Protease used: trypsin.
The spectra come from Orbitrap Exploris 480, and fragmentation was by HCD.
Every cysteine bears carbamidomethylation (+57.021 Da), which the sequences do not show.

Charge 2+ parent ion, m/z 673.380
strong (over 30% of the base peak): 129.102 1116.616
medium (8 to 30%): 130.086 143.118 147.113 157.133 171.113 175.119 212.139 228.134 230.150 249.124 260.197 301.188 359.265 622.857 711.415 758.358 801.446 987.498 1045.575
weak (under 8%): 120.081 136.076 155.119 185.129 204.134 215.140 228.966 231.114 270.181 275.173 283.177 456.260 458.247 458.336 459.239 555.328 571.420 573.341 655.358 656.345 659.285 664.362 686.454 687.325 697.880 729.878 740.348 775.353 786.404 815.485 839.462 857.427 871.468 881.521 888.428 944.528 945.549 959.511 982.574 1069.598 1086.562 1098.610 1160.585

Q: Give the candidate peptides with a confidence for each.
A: TKATEEDLVVLK
P(correct): 99%
Other possibilities: none close

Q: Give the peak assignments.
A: 129.102: y1-H2O | 130.086: y1-NH3 | 147.113: y1 | 212.139: b2-H2O | 230.150: b2 | 260.197: y2 | 283.177: b3-H2O | 301.188: b3 | 359.265: y3 | 458.336: y4 | 571.420: y5 | 622.857: y11++ | 686.454: y6 | 775.353: b7 | 815.485: y7 | 888.428: b8 | 944.528: y8 | 959.511: a9 | 987.498: b9 | 1045.575: y9 | 1086.562: b10 | 1098.610: y10-H2O | 1116.616: y10
Another precursor seems to contribute: EFSTGLGVVHTAK (2+, m/z 673.36): 555.328: y5 | 711.415: y7 | 881.521: y9 | 982.574: y10 | 1069.598: y11